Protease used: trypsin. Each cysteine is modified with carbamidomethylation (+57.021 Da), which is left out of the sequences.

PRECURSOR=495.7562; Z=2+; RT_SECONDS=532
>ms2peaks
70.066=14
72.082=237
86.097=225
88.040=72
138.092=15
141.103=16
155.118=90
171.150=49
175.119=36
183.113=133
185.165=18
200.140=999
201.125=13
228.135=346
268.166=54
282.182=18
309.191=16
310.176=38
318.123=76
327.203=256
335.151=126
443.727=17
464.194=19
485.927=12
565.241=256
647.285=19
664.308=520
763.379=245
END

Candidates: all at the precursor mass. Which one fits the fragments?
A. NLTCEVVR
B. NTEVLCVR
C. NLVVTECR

Candidate C.

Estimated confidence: 99%
Ion assignments: 72.082 is immonium V, 86.097 is immonium L/I, 175.119 is y1, 183.113 is internal VT-H2O, 200.140 is a2, 201.125 is internal VT, 228.135 is b2, 309.191 is b3-H2O, 310.176 is b3-NH3, 318.123 is y2-NH3, 327.203 is b3, 335.151 is y2, 464.194 is y3, 565.241 is y4, 647.285 is y5-NH3, 664.308 is y5, 763.379 is y6